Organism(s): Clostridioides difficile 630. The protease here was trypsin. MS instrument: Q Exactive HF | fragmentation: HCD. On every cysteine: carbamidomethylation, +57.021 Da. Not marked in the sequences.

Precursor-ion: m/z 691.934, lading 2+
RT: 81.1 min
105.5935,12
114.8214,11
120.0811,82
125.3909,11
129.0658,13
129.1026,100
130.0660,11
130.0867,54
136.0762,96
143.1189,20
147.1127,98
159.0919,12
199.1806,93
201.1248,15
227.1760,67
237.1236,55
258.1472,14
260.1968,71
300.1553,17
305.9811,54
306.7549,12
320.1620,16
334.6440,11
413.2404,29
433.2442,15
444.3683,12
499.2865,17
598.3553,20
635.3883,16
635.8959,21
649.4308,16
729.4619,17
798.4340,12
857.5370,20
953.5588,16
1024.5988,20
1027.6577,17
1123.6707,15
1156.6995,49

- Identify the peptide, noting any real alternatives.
  IIEGIKN(deam)IAAVLK
Confidence: strong

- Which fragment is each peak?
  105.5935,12 ?
114.8214,11 ?
120.0811,82 ?
125.3909,11 ?
129.0658,13 ?
129.1026,100 y1-H2O+
130.0660,11 ?
130.0867,54 y1-NH3+
136.0762,96 ?
143.1189,20 ?
147.1127,98 y1+
159.0919,12 ?
199.1806,93 a2+
201.1248,15 ?
227.1760,67 b2+
237.1236,55 ?
258.1472,14 ?
260.1968,71 y2+
300.1553,17 int IEG
305.9811,54 ?
306.7549,12 ?
320.1620,16 ?
334.6440,11 ?
413.2404,29 b4+
433.2442,15 ?
444.3683,12 ?
499.2865,17 ?
598.3553,20 ?
635.3883,16 y12++
635.8959,21 y12++ M+1
649.4308,16 ?
729.4619,17 y7+
798.4340,12 ?
857.5370,20 y8+
953.5588,16 b9+
1024.5988,20 b10+
1027.6577,17 y10+
1123.6707,15 b11+
1156.6995,49 y11+

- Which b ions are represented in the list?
  b2, b4, b9, b10 and b11.

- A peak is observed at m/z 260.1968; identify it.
  mz=260.1968; ion=y2+; description=the last 2 residues (LK), charge 1+

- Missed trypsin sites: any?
  missed=1; after K6.

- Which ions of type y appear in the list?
  y1, y2, y7, y8, y10, y11 and y12.